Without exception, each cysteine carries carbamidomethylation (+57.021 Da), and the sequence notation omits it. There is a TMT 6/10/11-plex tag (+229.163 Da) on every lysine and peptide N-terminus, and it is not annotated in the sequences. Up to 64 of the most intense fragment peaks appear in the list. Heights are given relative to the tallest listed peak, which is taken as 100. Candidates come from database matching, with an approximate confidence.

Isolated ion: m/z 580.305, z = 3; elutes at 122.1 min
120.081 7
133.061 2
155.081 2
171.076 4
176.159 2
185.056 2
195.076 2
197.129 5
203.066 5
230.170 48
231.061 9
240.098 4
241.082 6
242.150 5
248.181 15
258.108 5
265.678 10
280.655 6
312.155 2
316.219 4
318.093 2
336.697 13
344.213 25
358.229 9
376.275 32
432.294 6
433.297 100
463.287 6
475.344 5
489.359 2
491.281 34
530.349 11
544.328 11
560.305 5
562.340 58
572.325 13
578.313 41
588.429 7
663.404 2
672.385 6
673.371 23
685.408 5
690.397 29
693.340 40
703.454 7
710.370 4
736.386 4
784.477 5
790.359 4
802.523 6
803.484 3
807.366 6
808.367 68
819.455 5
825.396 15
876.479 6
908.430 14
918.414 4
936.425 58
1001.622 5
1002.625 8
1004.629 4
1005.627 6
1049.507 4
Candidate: NFSDN[+0.9840]QLQEGK, 0.99
Modifications: deamidation on N5
Molecular formula: C69[13C]8H121N17[15N]2O26
Bonds covered: 10 of 10
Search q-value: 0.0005
Peak assignments: 120.081 = F immonium, 185.056 = internal-SD-H2O, 203.066 = internal-SD, 230.170 = cleaved tag, 231.061 = internal-DN[+0.9840], 240.098 = internal-QE-H2O, 242.150 = internal-QL, 258.108 = internal-QE, 316.219 = a1, 318.093 = internal-SDN[+0.9840], 336.697 = y4-H2O++, 344.213 = b1, 376.275 = y1, 433.297 = y2, 463.287 = a2, 491.281 = b2, 544.328 = y3-H2O, 560.305 = b3-H2O, 562.340 = y3, 578.313 = b3, 672.385 = y4-H2O, 673.371 = y4-NH3, 690.397 = y4, 693.340 = b4, 790.359 = b5-H2O, 803.484 = y5, 808.367 = b5, 908.430 = a6, 918.414 = b6-H2O, 936.425 = b6, 1049.507 = b7

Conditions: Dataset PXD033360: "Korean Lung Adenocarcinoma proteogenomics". Source organism: Homo sapiens. Experimental condition: material: lung tissue; clinical group: never-smoker lung adenocarcinoma without EGFR or ALK alteration; extract: tryptic peptides, high-pH reversed-phase fraction, global proteome; fraction: 24. The peptides result from digestion with trypsin. Instrument and fragmentation method: Q Exactive, HCD.